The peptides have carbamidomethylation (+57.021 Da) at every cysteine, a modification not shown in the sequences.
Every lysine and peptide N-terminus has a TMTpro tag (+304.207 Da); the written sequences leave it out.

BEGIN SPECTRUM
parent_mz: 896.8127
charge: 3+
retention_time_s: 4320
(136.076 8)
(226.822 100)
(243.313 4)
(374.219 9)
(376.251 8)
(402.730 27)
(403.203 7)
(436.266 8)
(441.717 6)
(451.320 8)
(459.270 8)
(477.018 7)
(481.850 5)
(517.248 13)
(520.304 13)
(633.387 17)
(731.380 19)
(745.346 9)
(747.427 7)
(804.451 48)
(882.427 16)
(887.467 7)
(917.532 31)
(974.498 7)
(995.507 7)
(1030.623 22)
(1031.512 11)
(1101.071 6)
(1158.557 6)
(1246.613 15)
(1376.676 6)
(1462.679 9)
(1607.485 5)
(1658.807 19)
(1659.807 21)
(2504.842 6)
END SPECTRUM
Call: ASGINGILPVSEGGTGSGVTLNNNR (0.99)
Calculated monoisotopic mass: 2687.4163 Da
Precursor error: -0.0 ppm
Share of listed intensity explained: 52%
Backbone bonds with an ion: 15 of 24
Protein match: Cell wall surface anchor family protein (Bd0705, Q6MPY3)
Location: 345-369
Organism: Bdellovibrio bacteriovorus
Ions assigned: 376.251 b1; 403.203 y3; 517.248 y4; 520.304 b3; 633.387 b4; 731.380 y6; 747.427 b5; 804.451 b6; 887.467 y8; 917.532 b7; 974.498 y9; 1030.623 b8; 1031.512 y10; 1246.613 y13; 1462.679 y15; 1658.807 y17; 1659.807 y17 iso1

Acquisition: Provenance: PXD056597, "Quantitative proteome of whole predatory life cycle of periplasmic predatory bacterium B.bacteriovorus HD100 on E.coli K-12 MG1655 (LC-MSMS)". In terms of species, the sample is from Bdellovibrio bacteriovorus HD100. The sample: strain: HD100 and K-12 MG1655; material: cell pellet; genotype: wild type; medium: Ca/HEPES buffer. The peptides come from proteins digested with trypsin. Instrument | Orbitrap Fusion Lumos.